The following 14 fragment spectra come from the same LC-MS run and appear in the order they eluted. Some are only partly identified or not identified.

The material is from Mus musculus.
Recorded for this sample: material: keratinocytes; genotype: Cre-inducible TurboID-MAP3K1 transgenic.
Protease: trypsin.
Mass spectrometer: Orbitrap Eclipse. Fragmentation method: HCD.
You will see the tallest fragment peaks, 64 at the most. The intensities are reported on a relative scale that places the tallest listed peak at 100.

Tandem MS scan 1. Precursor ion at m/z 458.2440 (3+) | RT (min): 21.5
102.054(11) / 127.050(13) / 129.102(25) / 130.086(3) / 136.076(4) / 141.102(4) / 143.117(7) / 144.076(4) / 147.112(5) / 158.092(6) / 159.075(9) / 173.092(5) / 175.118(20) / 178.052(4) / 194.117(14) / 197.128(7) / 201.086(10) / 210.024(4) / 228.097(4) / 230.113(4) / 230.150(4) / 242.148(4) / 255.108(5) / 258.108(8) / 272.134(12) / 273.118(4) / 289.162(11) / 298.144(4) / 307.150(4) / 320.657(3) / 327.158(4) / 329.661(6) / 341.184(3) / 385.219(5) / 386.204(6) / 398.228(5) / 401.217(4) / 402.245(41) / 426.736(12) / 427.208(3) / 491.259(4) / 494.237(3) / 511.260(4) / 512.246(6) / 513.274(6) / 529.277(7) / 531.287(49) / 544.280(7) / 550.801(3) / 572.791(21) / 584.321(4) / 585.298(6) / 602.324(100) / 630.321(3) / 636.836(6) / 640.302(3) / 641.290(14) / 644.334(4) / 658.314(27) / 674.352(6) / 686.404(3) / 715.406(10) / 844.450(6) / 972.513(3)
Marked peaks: immonium E at 102.054, a1 at 144.076, y1-NH3 at 158.092, AE-CO internal at 173.092, y1 at 175.118, AE internal at 201.086, QE-CO internal at 230.113, TK internal at 230.150, b2-H2O at 255.108, QE internal at 258.108, y2-NH3 at 272.134, b2 at 273.118, y2 at 289.162, b5-H2O++ at 320.657, b5++ at 329.661, y3-NH3 at 385.219, b6++ at 386.204, b3 at 401.217, y3 at 402.245, b4-H2O at 511.260, b4-NH3 at 512.246, y4-H2O at 513.274, b4 at 529.277, y4 at 531.287, y9++ at 550.801, y5-H2O at 584.321, y5-NH3 at 585.298, y5 at 602.324, a5 at 630.321, b5-H2O at 640.302, b5-NH3 at 641.290, b5 at 658.314, y6 at 715.406, y7 at 844.450, y8 at 972.513
Top candidate: [+57.0215]-NTKQEIAEINR (0.75)

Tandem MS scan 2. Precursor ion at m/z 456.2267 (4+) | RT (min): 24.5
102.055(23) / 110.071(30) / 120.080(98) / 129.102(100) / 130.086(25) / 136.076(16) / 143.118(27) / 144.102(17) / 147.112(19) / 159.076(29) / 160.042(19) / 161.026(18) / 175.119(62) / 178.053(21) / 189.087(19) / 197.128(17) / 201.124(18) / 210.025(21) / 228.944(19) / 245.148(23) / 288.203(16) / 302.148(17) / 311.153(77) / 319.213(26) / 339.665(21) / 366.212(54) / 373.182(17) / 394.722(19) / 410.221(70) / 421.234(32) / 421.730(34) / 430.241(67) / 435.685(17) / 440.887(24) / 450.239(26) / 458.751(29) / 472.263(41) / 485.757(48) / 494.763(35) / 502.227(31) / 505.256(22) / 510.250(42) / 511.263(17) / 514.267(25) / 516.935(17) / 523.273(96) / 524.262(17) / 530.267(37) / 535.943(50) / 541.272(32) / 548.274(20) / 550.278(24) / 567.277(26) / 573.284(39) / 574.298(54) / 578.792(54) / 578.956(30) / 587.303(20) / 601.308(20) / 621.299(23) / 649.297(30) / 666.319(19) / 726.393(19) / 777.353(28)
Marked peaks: immonium E at 102.055, immonium F at 120.080, SA internal at 159.076, y1 at 175.119, a2 at 189.087, y4++ at 245.148, y6++ at 366.212, b3 at 373.182, y7-H2O++ at 421.234, y7-NH3++ at 421.730, y7++ at 430.241, y10+++ at 440.887, y4-NH3 at 472.263, b4 at 502.227, y8-H2O++ at 514.267, y8++ at 523.273, y12+++ at 535.943, y9-NH3++ at 578.792, y13+++ at 578.956, y9++ at 587.303, y5-NH3 at 601.308, a5 at 621.299, b5 at 649.297, b6 at 777.353
Top candidate: SEREFQE[+57.0215]QLESARR (0.70)

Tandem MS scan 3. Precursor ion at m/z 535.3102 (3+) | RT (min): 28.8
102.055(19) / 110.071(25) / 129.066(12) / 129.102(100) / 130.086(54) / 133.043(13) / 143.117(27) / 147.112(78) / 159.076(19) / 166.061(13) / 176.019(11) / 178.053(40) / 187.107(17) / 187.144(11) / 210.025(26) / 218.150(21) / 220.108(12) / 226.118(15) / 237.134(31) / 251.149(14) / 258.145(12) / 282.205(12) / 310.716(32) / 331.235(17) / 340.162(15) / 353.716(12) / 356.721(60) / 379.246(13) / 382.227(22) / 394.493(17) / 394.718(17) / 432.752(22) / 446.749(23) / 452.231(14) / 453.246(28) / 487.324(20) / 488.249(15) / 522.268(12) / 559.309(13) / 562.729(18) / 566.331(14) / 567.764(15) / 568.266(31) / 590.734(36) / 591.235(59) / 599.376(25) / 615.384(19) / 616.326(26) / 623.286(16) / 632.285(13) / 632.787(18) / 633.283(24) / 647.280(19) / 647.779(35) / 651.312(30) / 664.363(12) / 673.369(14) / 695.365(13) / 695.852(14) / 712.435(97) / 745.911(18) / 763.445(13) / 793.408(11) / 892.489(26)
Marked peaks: immonium E at 102.055, immonium H at 110.071, y1-H2O at 129.102, y1-NH3 at 130.086, y1 at 147.112, y3++ at 187.144, PQN internal at 340.162, y6++ at 356.721, b3 at 379.246, b6++ at 382.227, b7++ at 446.749, PQNL internal at 453.246, y4 at 487.324, HLVD[+57.0215] internal at 522.268, b9++ at 559.309, PQNLI internal at 566.331, y5 at 615.384, b10++ at 616.326, y6 at 712.435, b6 at 763.445, b7 at 892.489
Top candidate: LKHLVD[+57.0215]EPQNLIK (0.60); LKHLVDE[+57.0215]PQNLIK (0.10)

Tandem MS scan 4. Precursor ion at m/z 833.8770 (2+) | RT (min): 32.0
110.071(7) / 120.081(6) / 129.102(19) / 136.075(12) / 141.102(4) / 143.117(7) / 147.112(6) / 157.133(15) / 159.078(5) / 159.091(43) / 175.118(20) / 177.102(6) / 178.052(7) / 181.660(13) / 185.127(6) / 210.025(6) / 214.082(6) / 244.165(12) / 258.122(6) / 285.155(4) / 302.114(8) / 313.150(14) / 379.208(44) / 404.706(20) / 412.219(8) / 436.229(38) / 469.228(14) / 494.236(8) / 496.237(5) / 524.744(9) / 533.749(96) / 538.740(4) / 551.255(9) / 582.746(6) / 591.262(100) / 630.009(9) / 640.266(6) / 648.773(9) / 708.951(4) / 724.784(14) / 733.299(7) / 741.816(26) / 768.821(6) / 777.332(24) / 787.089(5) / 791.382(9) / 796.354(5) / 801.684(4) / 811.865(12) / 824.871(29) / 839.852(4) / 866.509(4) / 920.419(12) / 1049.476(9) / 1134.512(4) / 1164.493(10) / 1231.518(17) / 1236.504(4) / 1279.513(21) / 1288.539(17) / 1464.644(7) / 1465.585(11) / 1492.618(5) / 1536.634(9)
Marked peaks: no assignments
Top candidate: unassigned

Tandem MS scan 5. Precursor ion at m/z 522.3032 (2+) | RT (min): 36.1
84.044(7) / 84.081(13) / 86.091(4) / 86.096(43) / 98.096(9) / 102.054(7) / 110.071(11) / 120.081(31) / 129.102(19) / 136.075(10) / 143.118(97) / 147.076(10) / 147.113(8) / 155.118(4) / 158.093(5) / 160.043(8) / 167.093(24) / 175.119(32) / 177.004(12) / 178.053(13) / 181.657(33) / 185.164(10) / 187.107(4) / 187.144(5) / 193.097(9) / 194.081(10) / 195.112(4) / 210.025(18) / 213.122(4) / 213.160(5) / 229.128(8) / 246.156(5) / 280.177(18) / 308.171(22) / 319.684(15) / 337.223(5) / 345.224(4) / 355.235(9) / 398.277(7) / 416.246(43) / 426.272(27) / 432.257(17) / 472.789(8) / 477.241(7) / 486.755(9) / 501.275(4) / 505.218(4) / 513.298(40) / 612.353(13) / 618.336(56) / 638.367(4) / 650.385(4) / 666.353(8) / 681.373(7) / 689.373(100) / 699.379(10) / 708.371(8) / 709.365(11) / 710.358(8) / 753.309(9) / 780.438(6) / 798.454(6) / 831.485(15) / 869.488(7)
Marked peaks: immonium K-NH3 at 84.081, immonium L/I at 86.096, y1-NH3 at 158.093, y1 at 175.119, SV internal at 187.107, y2-NH3 at 229.128, y2 at 246.156, b3-H2O at 337.223, y3 at 345.224, b3 at 355.235, a4 at 398.277, b4 at 426.272, y4 at 432.257, prec-H2O++ at 513.298, b5 at 612.353, y5 at 618.336, b6-H2O at 681.373, y6 at 689.373, b6 at 699.379, b7-H2O at 780.438, b7 at 798.454, b8 at 869.488
Top candidate: [+42.0106]-ALKAWSVAR (0.80); ALK[+42.0106]AWSVAR (0.05)

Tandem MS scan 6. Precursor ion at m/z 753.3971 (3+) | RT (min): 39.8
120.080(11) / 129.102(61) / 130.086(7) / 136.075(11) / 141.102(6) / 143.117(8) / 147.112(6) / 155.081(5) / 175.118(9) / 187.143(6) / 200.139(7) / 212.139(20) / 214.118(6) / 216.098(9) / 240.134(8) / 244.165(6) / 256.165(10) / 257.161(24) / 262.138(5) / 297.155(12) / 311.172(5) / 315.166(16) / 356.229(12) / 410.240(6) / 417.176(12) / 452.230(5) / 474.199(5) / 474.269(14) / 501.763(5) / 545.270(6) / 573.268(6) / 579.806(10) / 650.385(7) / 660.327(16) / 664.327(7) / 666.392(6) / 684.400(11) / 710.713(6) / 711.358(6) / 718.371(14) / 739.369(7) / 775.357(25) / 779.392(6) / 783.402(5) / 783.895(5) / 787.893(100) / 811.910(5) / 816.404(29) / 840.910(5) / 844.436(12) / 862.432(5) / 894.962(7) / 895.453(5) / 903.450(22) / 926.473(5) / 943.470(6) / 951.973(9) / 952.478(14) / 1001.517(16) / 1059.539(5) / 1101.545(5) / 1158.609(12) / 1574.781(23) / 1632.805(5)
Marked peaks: b2-H2O++ at 120.080, PG internal at 155.081, y1 at 175.118, VN internal at 214.118, NT internal at 216.098, b2-NH3 at 240.134, GVV internal at 256.165, b2 at 257.161, VNT-H2O internal at 297.155, VNT internal at 315.166, b3 at 356.229, PGFD internal at 417.176, y8++ at 452.230, PGFDG internal at 474.199, y4 at 474.269, y9++ at 501.763, PGFDGV internal at 573.268, y11++ at 579.806, y6 at 660.327, b6-H2O at 666.392, b6 at 684.400, y20+++ at 710.713, y14++ at 739.369, y7 at 775.357, y15++ at 787.893, y16++ at 844.436, y17++ at 894.962, y8 at 903.450, y18-NH3++ at 943.470, y18++ at 951.973, y18++ iso1 at 952.478, y19++ at 1001.517, y11 at 1158.609, y15 at 1574.781
Top candidate: [+57.0215]-AKVNTIPGFDGVVKDADEAVR (0.65); AK[+57.0215]VNTIPGFDGVVKDADEAVR (0.10)

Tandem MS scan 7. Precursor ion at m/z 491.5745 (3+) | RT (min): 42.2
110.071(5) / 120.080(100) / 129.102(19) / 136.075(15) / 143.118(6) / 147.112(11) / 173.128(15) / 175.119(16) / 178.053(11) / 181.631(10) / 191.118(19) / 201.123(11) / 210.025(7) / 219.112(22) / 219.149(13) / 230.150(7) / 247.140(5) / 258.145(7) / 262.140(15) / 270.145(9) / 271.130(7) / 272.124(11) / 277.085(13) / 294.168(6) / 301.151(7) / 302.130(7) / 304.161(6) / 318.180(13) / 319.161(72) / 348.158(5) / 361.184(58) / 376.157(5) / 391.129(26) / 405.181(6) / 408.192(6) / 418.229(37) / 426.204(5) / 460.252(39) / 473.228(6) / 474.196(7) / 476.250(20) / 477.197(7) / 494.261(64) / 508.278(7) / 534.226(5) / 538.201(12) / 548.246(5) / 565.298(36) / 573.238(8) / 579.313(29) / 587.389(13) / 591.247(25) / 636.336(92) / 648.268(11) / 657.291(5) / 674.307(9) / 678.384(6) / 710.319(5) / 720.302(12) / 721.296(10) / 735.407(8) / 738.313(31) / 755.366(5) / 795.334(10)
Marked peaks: immonium F at 120.080, y1-H2O at 129.102, y1 at 147.112, a2 at 173.128, AF-CO internal at 191.118, b2 at 201.123, AF internal at 219.112, VD[+57.0215] internal at 272.124, M[+15.9949]E internal at 277.085, y2-H2O at 301.151, y2-NH3 at 302.130, FVA internal at 318.180, y2 at 319.161, b3 at 348.158, M[+15.9949]EN internal at 391.129, y3 at 418.229, b4 at 477.197, M[+15.9949]ENF internal at 538.201, y4 at 565.298, b5-H2O at 573.238, b5 at 591.247, y5 at 636.336, a6 at 710.319, b6-H2O at 720.302, b6-NH3 at 721.296, y6 at 735.407, b6 at 738.313
Top candidate: TVM[+15.9949]ENFVAFVD[+57.0215]K (0.75)

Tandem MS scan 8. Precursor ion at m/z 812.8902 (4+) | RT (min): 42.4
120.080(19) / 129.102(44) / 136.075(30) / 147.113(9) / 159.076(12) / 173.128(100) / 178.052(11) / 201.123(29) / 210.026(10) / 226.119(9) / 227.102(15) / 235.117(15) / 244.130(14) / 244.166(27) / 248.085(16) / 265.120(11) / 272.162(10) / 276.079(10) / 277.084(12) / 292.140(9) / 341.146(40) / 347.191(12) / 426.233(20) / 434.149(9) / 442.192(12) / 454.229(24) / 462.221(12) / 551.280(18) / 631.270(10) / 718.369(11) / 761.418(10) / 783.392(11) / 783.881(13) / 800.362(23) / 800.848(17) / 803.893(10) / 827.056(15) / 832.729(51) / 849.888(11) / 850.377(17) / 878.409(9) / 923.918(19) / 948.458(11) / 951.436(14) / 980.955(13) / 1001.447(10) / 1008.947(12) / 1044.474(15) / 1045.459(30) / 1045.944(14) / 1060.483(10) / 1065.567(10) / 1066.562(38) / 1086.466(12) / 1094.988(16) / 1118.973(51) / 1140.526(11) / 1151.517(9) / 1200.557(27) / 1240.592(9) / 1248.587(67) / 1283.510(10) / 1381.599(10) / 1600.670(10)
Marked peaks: immonium F at 120.080, y1-H2O at 129.102, immonium Y at 136.075, y1 at 147.113, a2 at 159.076, y2-NH3 at 201.123, a3 at 272.162, PEN internal at 341.146, y3 at 347.191, IPEN internal at 454.229, PENLP internal at 551.280, y20+++ at 800.362, y21+++ at 832.729, y15++ at 951.436, y16++ at 1008.947, y17++ at 1044.474, y18-NH3++ at 1086.466, y18++ at 1094.988, y19++ at 1151.517, b22-NH3++ at 1240.592, y21++ at 1248.587
Top candidate: DAIPENLPPLTADFAEDKD[+57.0215]VC[+57.0215]KNYQEAK (0.10); DAIPENLPPLTADFAED[+57.0215]KDVC[+57.0215]KNYQEAK (0.10); DAIPENLPPLTADFAE[+57.0215]DKDVC[+57.0215]KNYQEAK (0.10)

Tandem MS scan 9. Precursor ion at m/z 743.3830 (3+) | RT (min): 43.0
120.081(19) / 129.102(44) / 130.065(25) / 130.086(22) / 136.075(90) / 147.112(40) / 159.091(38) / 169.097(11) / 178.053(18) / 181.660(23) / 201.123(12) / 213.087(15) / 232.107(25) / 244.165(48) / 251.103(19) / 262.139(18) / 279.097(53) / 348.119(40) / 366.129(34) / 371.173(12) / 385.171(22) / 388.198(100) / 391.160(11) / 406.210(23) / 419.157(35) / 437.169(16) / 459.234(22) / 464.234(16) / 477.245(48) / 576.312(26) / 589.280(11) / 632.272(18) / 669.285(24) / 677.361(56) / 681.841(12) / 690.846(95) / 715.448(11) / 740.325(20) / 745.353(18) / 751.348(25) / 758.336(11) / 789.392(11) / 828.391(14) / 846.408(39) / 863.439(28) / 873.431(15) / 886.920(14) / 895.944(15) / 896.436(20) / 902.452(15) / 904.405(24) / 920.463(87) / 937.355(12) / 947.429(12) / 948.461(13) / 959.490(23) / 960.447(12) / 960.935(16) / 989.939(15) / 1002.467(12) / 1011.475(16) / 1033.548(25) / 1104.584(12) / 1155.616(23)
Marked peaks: b5 at 632.272, b6 at 745.353, y8 at 789.392, b7-H2O at 828.391, b7 at 846.408, y10 at 959.490, y12 at 1155.616
Top candidate: [+57.0215]-IM[+15.9949]DQAITVGAPVIGLNDSGGAR (0.30); IM[+15.9949]D[+57.0215]QAITVGAPVIGLNDSGGAR (0.05)

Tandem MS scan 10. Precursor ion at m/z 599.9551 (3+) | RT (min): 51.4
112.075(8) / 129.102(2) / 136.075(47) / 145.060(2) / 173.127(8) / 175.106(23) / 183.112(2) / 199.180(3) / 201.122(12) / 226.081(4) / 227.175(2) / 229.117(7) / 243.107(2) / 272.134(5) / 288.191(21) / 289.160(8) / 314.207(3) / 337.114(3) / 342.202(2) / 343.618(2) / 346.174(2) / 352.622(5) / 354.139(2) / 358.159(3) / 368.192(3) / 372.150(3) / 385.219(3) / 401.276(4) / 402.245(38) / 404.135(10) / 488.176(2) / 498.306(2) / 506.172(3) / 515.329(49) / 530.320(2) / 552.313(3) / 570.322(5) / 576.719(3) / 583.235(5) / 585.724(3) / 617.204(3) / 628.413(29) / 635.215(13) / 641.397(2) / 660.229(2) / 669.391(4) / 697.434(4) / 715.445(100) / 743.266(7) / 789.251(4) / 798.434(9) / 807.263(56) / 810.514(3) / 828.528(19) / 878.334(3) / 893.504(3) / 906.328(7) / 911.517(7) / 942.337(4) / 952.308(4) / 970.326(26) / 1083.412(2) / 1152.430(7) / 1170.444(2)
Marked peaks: immonium Y at 136.075, LS-CO internal at 173.127, LS-H2O internal at 183.112, LI-CO internal at 199.180, LS internal at 201.122, LI internal at 227.175, y2-NH3 at 272.134, y2 at 289.160, LSL internal at 314.207, y3-NH3 at 385.219, y3 at 402.245, y4-NH3 at 498.306, b4 at 506.172, y4 at 515.329, b5-H2O at 617.204, y5 at 628.413, b5 at 635.215, PC[+57.0215]TED[+57.0215] internal at 660.229, y6-H2O at 697.434, y6 at 715.445, b6-CH4SO at 743.266, b6-H2O at 789.251, b6 at 807.263, y7-H2O at 810.514, y7 at 828.528, b7-CH4SO at 906.328, a7 at 942.337, b7-H2O at 952.308, b7 at 970.326, b8 at 1083.412, b9-H2O at 1152.430, b9 at 1170.444
Top candidate: M[+15.9949]PC[+57.0215]TED[+57.0215]YLSLILNR (0.75)

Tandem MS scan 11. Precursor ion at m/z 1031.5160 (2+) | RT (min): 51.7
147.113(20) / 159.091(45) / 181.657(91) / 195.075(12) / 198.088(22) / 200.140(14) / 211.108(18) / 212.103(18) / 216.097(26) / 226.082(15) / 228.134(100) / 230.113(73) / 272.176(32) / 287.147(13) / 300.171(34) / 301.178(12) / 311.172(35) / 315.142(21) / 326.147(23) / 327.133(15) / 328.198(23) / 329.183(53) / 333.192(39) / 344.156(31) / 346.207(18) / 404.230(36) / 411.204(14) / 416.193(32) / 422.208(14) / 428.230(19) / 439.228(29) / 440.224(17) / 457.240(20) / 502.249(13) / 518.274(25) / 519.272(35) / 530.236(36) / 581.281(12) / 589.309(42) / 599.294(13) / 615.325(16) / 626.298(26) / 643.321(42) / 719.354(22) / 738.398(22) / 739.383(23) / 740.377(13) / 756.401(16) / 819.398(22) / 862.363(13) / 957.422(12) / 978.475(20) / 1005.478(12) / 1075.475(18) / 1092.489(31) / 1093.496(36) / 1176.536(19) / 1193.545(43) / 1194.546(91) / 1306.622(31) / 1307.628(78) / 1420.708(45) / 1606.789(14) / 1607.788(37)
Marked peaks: y1 at 147.113, immonium W at 159.091, NT-H2O internal at 198.088, a2 at 200.140, b2-NH3 at 211.108, TQ-H2O internal at 212.103, NT internal at 216.097, b2 at 228.134, TQ internal at 230.113, WL-CO internal at 272.176, WL internal at 300.171, b3-H2O at 311.172, NTQ-H2O internal at 326.147, b3 at 329.183, y2 at 333.192, NTQ internal at 344.156, y3 at 404.230, TQW internal at 416.193, QWL internal at 428.230, b4-H2O at 439.228, b4 at 457.240, y4 at 518.274, NTQW internal at 530.236, y5 at 589.309, a5 at 615.325, b5-NH3 at 626.298, b5 at 643.321, b6-H2O at 738.398, b6-NH3 at 739.383, b6 at 756.401, y7 at 819.398, y9 at 1005.478, y10-NH3 at 1075.475, y10 at 1092.489, y10 iso1 at 1093.496, y11 at 1193.545, y12 at 1306.622
Top candidate: INTQWLLTSGT[+27.9949]TEANAWK (0.65); INTQWLLTS[+27.9949]GTTEANAWK (0.15)

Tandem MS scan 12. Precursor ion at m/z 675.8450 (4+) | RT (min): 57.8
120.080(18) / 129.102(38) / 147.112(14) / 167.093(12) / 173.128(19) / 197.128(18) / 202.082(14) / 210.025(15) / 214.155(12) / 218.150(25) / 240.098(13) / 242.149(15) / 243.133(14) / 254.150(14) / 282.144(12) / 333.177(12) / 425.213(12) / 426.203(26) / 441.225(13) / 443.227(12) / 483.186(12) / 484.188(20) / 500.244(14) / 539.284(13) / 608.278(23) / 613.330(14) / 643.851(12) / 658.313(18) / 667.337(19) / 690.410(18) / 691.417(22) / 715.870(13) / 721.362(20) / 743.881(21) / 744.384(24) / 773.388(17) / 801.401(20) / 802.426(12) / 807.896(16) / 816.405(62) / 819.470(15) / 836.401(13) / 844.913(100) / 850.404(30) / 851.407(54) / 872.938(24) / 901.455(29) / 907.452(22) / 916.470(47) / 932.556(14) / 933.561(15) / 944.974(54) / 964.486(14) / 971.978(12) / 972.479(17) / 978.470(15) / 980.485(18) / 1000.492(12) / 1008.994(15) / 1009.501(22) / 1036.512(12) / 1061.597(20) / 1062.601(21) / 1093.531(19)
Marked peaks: y1-H2O at 129.102, y1 at 147.112, y3++ at 167.093, a2 at 214.155, y2 at 218.150, b2 at 242.149, y3 at 333.177, b4-H2O at 425.213, b4-NH3 at 426.203, b4 at 443.227, b5-NH3 at 539.284, y11++ at 643.851, b6-NH3 at 667.337, y13++ at 743.881, y13++ iso1 at 744.384, y14++ at 801.401, y15-NH3++ at 836.401, y15++ at 844.913, y16++ at 901.455, y17++ at 944.974, y18-NH3++ at 1000.492, y18++ at 1008.994, y18++ iso1 at 1009.501
Top candidate: QISNLQQSISDAEQRGE[+57.0215]NALKDAK (0.35); QISNLQQSISDAEQRGENALK[+57.0215]DAK (0.15); QISNLQQSISDAE[+57.0215]QRGENALKDAK (0.15)

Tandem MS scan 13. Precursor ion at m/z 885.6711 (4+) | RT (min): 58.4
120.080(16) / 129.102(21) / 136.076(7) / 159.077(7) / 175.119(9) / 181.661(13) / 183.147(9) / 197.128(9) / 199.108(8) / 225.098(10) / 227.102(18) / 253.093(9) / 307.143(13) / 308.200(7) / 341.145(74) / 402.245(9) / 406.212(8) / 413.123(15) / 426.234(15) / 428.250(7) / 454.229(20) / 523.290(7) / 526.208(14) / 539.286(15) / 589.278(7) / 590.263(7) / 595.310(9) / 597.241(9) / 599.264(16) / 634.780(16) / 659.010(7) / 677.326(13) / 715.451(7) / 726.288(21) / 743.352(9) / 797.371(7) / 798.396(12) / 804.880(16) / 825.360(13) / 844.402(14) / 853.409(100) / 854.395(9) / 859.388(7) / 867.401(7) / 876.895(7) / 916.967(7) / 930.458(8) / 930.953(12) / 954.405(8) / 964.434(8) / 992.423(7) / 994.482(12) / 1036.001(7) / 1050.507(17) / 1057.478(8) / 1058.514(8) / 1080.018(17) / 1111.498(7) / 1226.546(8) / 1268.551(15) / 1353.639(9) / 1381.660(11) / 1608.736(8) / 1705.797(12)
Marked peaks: immonium F at 120.080, y1-H2O at 129.102, PE-CO internal at 199.108, a2 at 225.098, PE internal at 227.102, b2 at 253.093, y2 at 307.143, PEN internal at 341.145, y3 at 406.212, b3 at 413.123, KDAI internal at 428.250, IPEN internal at 454.229, b4 at 526.208, b10-H2O++ at 590.263, PPLTAD internal at 595.310, b5 at 597.241, b10++ at 599.264, b11++ at 634.780, b6 at 726.288, y14++ at 804.880, b7 at 825.360, y15-H2O++ at 844.402, y15++ at 853.409, b8 at 954.405, y8 at 964.434, y19++ at 1080.018, y9 at 1111.498, y10 at 1226.546, b11 at 1268.551, a12 at 1353.639, b12 at 1381.660, y14 at 1608.736, y15 at 1705.797
Top candidate: [+27.9949]-SHC[+57.0215]IAEVEKDAIPENLPPLTADFAEDKDVC[+57.0215]K (0.80); S[+27.9949]HC[+57.0215]IAEVEKDAIPENLPPLTADFAEDKDVC[+57.0215]K (0.10)

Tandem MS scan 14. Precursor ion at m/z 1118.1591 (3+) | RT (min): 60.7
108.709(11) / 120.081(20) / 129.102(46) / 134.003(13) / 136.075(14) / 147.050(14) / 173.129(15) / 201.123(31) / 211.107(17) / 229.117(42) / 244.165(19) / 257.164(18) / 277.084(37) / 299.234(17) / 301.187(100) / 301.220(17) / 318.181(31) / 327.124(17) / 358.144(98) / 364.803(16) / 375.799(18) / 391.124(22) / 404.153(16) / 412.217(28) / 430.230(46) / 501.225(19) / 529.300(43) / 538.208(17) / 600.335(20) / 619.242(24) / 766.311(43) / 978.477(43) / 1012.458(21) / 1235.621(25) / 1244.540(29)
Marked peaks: immonium F at 120.081, y1-H2O at 129.102, a2 at 201.123, b2-H2O at 211.107, b2 at 229.117, y2 at 244.165, M[+15.9949]E internal at 277.084, y3 at 301.187, FVA internal at 318.181, b3-H2O at 358.144, y4-H2O at 412.217, y4 at 430.230, y5 at 529.300, y6 at 600.335, b5 at 619.242, b6 at 766.311, y9 at 978.477, y11 at 1235.621, y22++ at 1244.540
Top candidate: [+27.9949]-TVM[+15.9949]ENFVAFVDKC[+57.0215]C[+57.0215]AADDKEAC[+57.0215]FAVEGPK (0.20); T[+27.9949]VM[+15.9949]ENFVAFVDKC[+57.0215]C[+57.0215]AADDKEAC[+57.0215]FAVEGPK (0.15)